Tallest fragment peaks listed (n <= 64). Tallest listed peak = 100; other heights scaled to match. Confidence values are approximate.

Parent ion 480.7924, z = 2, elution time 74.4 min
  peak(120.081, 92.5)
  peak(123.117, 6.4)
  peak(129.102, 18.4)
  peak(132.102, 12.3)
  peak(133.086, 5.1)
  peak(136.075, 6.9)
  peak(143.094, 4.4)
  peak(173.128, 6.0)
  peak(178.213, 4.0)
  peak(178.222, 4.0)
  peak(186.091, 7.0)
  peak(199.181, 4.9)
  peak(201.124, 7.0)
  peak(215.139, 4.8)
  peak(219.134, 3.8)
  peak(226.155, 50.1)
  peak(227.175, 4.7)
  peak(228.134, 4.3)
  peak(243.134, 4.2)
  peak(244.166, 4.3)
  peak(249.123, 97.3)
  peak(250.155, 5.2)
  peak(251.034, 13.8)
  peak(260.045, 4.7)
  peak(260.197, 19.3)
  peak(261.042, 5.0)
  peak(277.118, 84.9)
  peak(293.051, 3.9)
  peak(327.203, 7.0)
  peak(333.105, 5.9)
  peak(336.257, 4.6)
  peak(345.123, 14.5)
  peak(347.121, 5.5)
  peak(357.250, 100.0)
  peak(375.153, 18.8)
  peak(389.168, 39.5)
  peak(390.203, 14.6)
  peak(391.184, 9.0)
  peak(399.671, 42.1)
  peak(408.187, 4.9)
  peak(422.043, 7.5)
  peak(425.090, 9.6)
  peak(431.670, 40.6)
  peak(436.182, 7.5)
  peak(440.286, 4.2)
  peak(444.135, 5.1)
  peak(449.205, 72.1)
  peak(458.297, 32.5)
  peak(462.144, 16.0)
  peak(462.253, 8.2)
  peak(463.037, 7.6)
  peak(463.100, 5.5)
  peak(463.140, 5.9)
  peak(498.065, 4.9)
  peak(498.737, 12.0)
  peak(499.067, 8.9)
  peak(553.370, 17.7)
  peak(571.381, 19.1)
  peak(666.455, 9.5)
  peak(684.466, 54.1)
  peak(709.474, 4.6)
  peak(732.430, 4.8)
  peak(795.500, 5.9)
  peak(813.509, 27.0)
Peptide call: FEILTPKI
Match confidence: 0.99
Mods: none | Chemical formula: C47H77N9O12 | Mass error: +1.1 ppm | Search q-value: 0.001 | Protein's organism: Homo sapiens
Labelled peaks: {"132.102": "y1", "260.197": "y2", "357.250": "y3", "458.297": "y4", "571.381": "y5", "684.466": "y6", "813.509": "y7", "277.118": "b2", "390.203": "b3", "440.286": "y4-H2O", "553.370": "y5-H2O", "666.455": "y6-H2O", "795.500": "y7-H2O", "249.123": "a2", "199.181": "internal-IL-CO", "215.139": "internal-LT", "226.155": "internal-PK", "227.175": "internal-IL", "243.134": "internal-EI", "327.203": "internal-TPK", "120.081": "imm F"}

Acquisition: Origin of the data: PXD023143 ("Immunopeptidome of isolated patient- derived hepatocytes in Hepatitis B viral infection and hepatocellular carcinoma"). The sample comes from Homo sapiens. Sample conditions: extract: HLA-I bound peptides (immunoprecipitation). Enzyme field: none; sample not digested. Spectra were acquired by HCD fragmentation; the instrument was Orbitrap Fusion Lumos.